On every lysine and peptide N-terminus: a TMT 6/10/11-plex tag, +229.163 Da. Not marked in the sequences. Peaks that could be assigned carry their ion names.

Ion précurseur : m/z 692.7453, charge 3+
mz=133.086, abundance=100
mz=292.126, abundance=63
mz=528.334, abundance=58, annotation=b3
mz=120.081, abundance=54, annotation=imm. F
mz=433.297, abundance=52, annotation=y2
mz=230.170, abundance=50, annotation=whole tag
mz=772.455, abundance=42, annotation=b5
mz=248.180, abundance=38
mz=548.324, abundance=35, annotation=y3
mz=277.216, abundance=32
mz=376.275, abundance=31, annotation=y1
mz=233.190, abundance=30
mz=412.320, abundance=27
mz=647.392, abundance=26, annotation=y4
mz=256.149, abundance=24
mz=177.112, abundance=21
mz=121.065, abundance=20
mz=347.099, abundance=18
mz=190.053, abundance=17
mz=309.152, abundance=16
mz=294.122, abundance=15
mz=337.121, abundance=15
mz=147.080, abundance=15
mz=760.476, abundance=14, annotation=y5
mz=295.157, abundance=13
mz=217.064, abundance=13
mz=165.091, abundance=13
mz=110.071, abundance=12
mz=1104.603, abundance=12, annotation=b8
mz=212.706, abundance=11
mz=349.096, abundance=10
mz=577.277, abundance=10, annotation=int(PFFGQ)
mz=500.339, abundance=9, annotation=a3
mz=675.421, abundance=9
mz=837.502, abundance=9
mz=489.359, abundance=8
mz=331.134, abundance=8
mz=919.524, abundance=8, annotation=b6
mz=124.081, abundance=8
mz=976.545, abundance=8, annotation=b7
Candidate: QGIPFFGQVLLVDGK - very strong
Mods: only the fixed ones
Formula: C93[13C]8H160N20[15N]2O24
Cleavages seen: 10 of 14
Residues whose order the peaks leave open: Q1-I3, P4-F5, V9-L10

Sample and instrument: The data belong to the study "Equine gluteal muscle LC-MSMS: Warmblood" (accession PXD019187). The sample under study is from Equus caballus. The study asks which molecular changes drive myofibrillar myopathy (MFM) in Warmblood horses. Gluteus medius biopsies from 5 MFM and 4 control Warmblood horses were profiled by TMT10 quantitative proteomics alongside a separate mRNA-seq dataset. The sample: strain: Warmblood; material: gluteus medius muscle; mixed groups: myofibrillar myopathy and control horses in one TMT10 set; extract: RIPA buffer protein extract, tryptic peptides. Proteins were proteolysed with trypsin. Data were collected on Q Exactive HF.